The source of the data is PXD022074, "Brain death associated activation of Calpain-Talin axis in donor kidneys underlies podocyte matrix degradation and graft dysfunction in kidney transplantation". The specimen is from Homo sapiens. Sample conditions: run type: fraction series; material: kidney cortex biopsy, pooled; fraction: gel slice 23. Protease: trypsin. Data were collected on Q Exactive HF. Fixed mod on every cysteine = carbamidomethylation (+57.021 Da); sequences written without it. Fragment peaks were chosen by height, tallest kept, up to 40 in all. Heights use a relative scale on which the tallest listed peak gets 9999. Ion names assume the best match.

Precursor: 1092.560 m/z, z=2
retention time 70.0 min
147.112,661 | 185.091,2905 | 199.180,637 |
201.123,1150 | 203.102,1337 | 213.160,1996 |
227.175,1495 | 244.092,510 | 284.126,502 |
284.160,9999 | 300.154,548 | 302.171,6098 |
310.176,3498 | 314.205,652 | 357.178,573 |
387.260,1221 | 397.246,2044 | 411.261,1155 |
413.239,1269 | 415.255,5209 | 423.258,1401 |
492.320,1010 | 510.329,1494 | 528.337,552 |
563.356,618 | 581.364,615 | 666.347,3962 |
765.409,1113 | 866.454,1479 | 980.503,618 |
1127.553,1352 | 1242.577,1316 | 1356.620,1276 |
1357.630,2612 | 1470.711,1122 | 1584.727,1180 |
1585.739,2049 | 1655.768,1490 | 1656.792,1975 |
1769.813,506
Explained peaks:
y1 147.112
y2 310.176
y3 423.258
y5 666.347
y6 765.409
y7 866.454
y8 980.503
y11 1357.630
y12 1470.711
y13 1585.739
y14 1656.792
b2 203.102
b3 302.171
b4 415.255
b5 528.337
b2-H2O 185.091
b3-H2O 284.160
b4-H2O 397.246
b5-H2O 510.329
b6-H2O 581.364
a4 387.260
int LL-CO 199.180
int TV 201.123
int VL 213.160
int LL 227.175
int NE 244.092
int LAD 300.154
int TVL 314.205
int NEI 357.178
int LLAD 413.239
Putative peptide: TTVLLADIN(deam)DFNTVNEIYK
Certainty: very high, 98%
Modified residues: deamidation on N9
Calculated mass: 2183.0998 Da
Protein's organism: Homo sapiens
Observed mass: 2183.105 Da